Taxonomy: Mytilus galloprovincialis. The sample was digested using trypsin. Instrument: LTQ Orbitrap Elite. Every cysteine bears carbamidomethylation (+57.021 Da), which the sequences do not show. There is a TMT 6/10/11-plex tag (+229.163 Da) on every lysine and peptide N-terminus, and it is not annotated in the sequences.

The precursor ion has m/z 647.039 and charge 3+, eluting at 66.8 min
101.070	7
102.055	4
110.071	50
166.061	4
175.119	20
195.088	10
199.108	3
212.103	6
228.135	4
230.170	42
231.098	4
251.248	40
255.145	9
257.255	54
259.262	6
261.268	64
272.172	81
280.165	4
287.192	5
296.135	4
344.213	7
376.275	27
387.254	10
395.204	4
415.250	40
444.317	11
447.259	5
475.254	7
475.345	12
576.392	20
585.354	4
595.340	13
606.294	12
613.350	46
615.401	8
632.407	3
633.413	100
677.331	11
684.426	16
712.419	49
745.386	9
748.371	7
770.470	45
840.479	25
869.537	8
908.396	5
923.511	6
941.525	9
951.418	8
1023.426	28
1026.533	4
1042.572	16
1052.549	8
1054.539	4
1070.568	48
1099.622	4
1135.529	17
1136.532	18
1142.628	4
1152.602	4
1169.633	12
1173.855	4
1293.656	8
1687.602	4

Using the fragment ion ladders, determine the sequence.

The precursor appears at m/z 647.039 with charge 3+; its neutral mass is 1938.095 Da.

Reading the y ions from the C-terminus, with water plus a proton (19.018) as the start:
y1 376.275: +357.257 = K(+229.16)
y2 475.345: +99.070 = V
y3 576.392: +101.047 = T
y4 633.413: +57.021 = G
y5 770.470: +137.057 = H
y6 869.537: +99.067 = V
y8 1099.622: +230.085 = a gap, perhaps E + T
From the last y ion to the whole peptide (MH+): 839.48 = a stretch that the mass alone does not identify

b ladder as read from the N-terminus, with a proton (1.007) as the base:
b1 287.192: +286.185 = G with the terminal +229.16
b2 415.250: +128.058 = Q
b4 613.350: +198.100 = a gap, perhaps P + T
b5 712.419: +99.069 = V
b6 840.479: +128.060 = Q
b7 941.525: +101.046 = T
b8 1070.568: +129.043 = E
b9 1169.633: +99.065 = V

What the steps support is GQ<198.100>VQTEVHGTVK; they leave the rest open.

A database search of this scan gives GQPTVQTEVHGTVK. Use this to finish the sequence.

The gap of 198.100 is PT, calculated 198.100.
Peptide mass: 1938.094 Da (calculated).

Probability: 99%
Peaks accounted for:
y1: 376.275
y2: 475.345
y3: 576.392
y4: 633.413
y5: 770.470
y6: 869.537
y8: 1099.622
b1: 287.192
b2: 415.250
b4: 613.350
b5: 712.419
b6: 840.479
b7: 941.525
b8: 1070.568
b9: 1169.633
y4-H2O: 615.401
b4-H2O: 595.340
b7-H2O: 923.511
b8-H2O: 1052.549
b9-NH3: 1152.602
a2: 387.254
a4: 585.354
a5: 684.426
a8: 1042.572
int HG: 195.088
int PT: 199.108
int VQ: 228.135
int TE: 231.098
int HGT: 296.135
int VHGT: 395.204
imm. Q: 101.070
imm. E: 102.055
imm. H: 110.071
whole tag: 230.170